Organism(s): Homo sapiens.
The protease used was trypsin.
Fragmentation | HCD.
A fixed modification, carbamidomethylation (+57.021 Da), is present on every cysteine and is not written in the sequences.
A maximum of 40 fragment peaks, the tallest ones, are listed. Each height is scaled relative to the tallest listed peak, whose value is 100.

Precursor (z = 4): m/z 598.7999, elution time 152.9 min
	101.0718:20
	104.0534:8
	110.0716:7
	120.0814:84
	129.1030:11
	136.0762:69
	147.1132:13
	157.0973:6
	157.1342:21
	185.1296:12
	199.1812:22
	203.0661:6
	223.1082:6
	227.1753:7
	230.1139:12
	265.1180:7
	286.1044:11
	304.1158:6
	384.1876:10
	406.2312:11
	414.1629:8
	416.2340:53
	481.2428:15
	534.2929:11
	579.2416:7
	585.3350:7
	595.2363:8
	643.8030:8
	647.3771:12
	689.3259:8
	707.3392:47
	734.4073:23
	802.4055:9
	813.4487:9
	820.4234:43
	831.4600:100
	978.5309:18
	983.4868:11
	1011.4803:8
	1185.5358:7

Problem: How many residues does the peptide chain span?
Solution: 22 residues long.

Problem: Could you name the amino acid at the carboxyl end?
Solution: Lysine, i.e. K.

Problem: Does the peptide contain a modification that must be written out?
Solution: No, there is none to report.

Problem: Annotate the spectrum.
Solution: 147.1132 y1, 406.2312 y4, 534.2929 y5, 647.3771 y6, 734.4073 y7, 831.4600 y8, 416.2340 y8(2+), 978.5309 y9, 384.1876 b4, 481.2428 b5, 707.3392 b7, 820.4234 b8, 983.4868 b9, 129.1030 y1-18, 813.4487 y8-18, 689.3259 b7-18, 802.4055 b8-18, 203.0661 int(SD), 230.1139 int(TQ), 286.1044 int(SDT-18), 304.1158 int(SDT), 101.0718 imm. Q, 120.0814 imm. F, 136.0762 imm. Y

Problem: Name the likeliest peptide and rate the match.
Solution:
  TPQGPPEIYSDTQFPSLQSTAK (0.98)